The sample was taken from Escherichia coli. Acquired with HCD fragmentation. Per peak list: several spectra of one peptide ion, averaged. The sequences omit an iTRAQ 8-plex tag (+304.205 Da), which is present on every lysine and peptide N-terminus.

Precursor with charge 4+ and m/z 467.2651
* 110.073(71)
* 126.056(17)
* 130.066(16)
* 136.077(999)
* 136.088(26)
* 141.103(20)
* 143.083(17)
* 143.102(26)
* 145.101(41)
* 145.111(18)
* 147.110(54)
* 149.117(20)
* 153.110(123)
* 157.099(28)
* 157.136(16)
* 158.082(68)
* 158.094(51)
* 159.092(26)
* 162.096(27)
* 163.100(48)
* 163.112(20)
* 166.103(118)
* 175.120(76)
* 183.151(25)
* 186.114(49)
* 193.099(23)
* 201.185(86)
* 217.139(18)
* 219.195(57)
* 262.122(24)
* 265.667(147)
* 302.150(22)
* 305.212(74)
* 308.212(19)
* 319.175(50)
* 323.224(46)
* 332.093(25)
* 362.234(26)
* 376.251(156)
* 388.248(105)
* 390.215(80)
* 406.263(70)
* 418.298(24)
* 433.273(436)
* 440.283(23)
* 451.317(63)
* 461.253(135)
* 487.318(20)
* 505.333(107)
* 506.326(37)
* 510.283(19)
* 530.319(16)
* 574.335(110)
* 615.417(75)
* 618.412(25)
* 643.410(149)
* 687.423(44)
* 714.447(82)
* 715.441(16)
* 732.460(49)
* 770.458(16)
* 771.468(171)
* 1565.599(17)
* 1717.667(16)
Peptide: TVINFDNAIIAAGSR
Assignment confidence: almost certain, 99%
Competing matches: none close
Mods: only the fixed ones
Molecular formula: C75[13C]7H136N23[15N]O25
Monoisotopic mass: 1865.0314 Da
Protein match: Dihydrolipoyl dehydrogenase (lpdA, P0A9P0)
Residues: 134-148
Species: Escherichia coli
What each peak is:
m/z 158.094: y1-NH3
m/z 175.120: y1
m/z 302.150: y3-NH3
m/z 305.212: tag ion
m/z 319.175: y3
m/z 390.215: y4
m/z 406.263: b1
m/z 461.253: y5
m/z 487.318: b2-H2O
m/z 505.333: b2
m/z 574.335: y6
m/z 618.412: b3
m/z 687.423: y7
m/z 714.447: b4-H2O
m/z 715.441: b4-NH3
m/z 732.460: b4